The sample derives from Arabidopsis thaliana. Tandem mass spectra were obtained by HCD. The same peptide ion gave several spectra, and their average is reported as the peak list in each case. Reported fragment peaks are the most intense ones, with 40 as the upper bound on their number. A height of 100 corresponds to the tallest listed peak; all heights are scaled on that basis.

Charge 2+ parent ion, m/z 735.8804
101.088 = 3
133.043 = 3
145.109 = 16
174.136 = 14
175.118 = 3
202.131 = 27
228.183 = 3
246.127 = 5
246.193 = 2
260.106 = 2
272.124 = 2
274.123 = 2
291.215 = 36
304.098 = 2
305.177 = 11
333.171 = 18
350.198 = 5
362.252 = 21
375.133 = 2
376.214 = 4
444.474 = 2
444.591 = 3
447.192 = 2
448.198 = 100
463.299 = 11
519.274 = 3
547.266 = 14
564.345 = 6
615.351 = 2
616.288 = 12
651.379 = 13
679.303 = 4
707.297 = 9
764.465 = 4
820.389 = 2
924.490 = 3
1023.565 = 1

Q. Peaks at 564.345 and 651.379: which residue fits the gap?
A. It works out to 87.034, which fits serine (S) (residue mass 87.032).

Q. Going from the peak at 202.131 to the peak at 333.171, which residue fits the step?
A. A residue mass of 131.040, that of methionine (M), matches the observed gap of 131.040.

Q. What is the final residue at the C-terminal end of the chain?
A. Lysine, i.e. K.

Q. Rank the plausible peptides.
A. [iTRAQ4plex]-GMDVC[Carbamidomethyl]ISTTAK[iTRAQ4plex] (prob. 0.99)

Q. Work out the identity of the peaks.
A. 291.215 -> y1 | 362.252 -> y2 | 463.299 -> y3 | 564.345 -> y4 | 651.379 -> y5 | 764.465 -> y6 | 924.490 -> y7 | 1023.565 -> y8 | 202.131 -> b1 | 333.171 -> b2 | 448.198 -> b3 | 547.266 -> b4 | 707.297 -> b5 | 820.389 -> b6 | 174.136 -> a1 | 305.177 -> a2 | 519.274 -> a4 | 679.303 -> a5 | 246.127 -> internal C[Carbamidomethyl]I-CO | 260.106 -> internal VC[Carbamidomethyl] | 274.123 -> internal C[Carbamidomethyl]I | 375.133 -> internal DVC[Carbamidomethyl] | 133.043 -> Imm-C(cam) | 145.109 -> tag ion